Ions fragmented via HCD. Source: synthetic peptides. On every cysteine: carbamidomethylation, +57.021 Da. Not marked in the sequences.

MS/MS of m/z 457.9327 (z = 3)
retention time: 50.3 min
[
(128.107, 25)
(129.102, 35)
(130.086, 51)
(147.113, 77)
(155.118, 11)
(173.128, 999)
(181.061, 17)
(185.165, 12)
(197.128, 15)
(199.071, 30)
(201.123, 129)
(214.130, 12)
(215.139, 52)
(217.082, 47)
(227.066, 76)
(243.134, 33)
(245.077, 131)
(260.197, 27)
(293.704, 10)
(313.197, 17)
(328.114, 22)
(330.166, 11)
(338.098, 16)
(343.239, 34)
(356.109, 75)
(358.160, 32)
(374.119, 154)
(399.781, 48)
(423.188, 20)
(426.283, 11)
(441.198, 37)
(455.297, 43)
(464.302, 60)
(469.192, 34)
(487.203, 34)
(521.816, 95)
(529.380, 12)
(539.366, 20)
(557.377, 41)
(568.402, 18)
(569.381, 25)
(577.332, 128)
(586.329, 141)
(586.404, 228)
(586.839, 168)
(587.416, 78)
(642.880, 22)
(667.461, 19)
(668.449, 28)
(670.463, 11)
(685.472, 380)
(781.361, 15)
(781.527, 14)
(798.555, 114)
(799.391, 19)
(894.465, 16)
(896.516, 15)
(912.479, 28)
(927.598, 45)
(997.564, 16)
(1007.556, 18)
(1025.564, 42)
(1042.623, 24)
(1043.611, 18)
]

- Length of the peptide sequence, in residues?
  12 residues long.

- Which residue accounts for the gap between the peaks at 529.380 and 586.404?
  The gap amounts to 57.024; the matching residue is glycine (G) at residue mass 57.021.

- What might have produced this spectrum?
  SLEDEIVGRLLK
Est. probability: 99%
Could also be: -

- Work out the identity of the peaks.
  129.102 = y(1)-H2O; 130.086 = y(1)-NH3; 147.113 = y(1); 173.128 = a(2); 201.123 = b(2); 214.130 = GR internal; 215.139 = LE-CO internal; 217.082 = ED-CO internal; 227.066 = ED-H2O internal; 243.134 = LE internal; 245.077 = ED internal; 260.197 = y(2); 293.704 = y(5)(2+); 313.197 = VGR internal; 330.166 = b(3); 343.239 = y(6)(2+); 356.109 = EDE-H2O internal; 358.160 = LED internal; 374.119 = EDE internal; 399.781 = y(7)(2+); 426.283 = IVGR internal; 455.297 = y(8)-H2O(2+); 464.302 = y(8)(2+); 487.203 = LEDE internal; 521.816 = y(9)(2+); 529.380 = y(4); 569.381 = y(5)-NH3; 577.332 = y(10)-H2O(2+); 586.404 = y(5); 642.880 = y(11)(2+); 668.449 = y(6)-NH3; 685.472 = y(6); 781.527 = y(7)-NH3; 798.555 = y(7); 927.598 = y(8); 1042.623 = y(9)

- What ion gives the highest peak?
  At m/z 173.128: a(2), corresponding to the first 2 residues (SL), charge 1+, minus CO.

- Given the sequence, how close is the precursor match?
  The theoretical m/z is 457.9329, which gives an error of -0.5 ppm.